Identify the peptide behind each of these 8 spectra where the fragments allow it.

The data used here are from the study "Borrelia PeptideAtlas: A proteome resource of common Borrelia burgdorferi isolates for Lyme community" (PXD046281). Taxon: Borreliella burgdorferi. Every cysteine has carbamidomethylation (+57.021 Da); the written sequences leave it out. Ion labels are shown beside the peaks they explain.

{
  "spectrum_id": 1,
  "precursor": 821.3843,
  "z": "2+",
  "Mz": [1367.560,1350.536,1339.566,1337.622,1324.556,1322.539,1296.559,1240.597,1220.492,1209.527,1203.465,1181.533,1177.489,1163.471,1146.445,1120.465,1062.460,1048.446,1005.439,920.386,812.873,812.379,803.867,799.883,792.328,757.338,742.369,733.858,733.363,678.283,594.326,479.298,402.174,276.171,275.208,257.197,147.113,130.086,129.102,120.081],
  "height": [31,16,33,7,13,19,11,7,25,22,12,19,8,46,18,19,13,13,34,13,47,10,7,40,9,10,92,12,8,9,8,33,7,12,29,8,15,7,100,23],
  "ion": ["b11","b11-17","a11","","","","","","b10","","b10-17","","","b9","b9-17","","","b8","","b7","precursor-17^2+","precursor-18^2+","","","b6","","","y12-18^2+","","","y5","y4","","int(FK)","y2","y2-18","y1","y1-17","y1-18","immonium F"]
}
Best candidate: [Acetyl]-DSRFEN[Deamidated]QQDGFKK
Certainty: fairly high
Backbone bonds with an ion: 7 of 12

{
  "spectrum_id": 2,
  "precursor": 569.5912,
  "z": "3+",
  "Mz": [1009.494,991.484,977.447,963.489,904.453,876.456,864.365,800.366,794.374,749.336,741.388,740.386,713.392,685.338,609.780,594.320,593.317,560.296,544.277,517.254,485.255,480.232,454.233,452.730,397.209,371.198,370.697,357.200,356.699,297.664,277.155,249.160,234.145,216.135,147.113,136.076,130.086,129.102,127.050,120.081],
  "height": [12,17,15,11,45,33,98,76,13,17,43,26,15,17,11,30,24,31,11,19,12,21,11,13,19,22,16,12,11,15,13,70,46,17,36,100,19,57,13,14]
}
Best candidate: unknown

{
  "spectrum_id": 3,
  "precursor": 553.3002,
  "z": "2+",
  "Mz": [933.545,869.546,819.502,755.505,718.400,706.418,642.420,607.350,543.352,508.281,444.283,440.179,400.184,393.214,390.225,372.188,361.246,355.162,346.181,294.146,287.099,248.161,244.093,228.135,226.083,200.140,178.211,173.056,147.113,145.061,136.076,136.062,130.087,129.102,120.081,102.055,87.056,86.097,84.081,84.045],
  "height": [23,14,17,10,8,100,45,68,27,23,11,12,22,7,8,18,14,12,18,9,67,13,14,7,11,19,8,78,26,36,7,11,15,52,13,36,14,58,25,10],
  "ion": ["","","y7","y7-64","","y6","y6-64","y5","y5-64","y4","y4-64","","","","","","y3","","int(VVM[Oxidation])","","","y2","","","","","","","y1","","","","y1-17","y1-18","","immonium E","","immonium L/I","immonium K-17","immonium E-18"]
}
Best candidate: [Acetyl]-EN[Deamidated]IVVM[Oxidation]LTK
Certainty: medium
Runners-up: [Acetyl]-ENIVVM[Oxidation]LTK picked at isotope +1 (very low)

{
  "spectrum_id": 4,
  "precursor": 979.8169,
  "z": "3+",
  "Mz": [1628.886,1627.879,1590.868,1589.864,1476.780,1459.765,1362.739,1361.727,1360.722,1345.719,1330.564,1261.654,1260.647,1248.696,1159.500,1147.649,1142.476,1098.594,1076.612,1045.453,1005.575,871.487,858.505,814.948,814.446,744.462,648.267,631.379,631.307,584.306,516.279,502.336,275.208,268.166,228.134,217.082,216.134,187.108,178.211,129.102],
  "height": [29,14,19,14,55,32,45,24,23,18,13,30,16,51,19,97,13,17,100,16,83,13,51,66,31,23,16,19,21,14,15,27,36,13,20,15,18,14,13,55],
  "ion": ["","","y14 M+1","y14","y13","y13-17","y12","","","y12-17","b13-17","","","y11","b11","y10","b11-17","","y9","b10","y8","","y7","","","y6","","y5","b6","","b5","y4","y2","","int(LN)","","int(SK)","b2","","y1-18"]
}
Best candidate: VSSKNDGNNENSTLNNTAAFNLENIKK picked at isotope +1
Certainty: fairly high
Backbone bonds with an ion: 17 of 26

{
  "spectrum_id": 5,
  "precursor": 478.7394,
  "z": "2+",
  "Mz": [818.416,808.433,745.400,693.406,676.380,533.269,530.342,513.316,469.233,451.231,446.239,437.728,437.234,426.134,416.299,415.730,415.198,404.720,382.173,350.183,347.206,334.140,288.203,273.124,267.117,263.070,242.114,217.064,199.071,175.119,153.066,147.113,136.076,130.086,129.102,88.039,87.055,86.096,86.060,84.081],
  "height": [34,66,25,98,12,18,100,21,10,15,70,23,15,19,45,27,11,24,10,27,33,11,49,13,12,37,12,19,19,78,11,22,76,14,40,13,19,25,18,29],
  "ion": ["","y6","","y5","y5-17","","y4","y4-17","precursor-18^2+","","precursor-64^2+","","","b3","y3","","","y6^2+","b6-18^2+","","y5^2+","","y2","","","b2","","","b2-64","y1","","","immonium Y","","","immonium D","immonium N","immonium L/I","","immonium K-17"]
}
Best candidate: M[Oxidation]DYNKLR picked at isotope +1
Certainty: high
Backbone bonds with an ion: 6 of 6

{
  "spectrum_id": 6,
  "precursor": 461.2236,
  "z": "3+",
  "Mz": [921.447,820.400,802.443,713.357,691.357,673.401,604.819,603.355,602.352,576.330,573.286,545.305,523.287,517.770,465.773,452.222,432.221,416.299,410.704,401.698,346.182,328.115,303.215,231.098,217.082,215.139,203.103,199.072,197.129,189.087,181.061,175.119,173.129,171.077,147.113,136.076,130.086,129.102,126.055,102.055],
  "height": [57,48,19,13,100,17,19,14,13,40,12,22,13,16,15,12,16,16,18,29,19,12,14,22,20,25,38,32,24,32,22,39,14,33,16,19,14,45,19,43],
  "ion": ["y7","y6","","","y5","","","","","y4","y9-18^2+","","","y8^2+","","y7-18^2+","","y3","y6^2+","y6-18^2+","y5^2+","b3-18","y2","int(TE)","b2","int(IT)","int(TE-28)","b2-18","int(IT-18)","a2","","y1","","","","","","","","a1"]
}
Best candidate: ESEITEDCLKR picked at isotope +2
Certainty: high
Backbone bonds with an ion: 9 of 10

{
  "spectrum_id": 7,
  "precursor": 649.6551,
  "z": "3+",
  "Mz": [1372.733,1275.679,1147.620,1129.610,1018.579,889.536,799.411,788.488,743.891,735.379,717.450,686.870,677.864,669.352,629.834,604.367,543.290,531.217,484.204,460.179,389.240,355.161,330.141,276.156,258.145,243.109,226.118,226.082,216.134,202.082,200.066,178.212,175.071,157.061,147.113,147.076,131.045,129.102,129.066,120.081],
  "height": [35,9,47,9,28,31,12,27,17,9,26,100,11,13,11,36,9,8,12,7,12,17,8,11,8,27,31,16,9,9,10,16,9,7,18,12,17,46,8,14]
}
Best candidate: not identified

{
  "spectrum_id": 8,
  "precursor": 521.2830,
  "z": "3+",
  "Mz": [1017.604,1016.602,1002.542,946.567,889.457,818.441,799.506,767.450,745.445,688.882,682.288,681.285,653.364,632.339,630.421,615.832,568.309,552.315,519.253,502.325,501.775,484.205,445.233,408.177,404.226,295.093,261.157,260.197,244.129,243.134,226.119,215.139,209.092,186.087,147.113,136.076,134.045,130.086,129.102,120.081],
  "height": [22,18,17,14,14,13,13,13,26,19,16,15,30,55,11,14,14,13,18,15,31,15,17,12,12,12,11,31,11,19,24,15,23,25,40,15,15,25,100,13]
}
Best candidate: unknown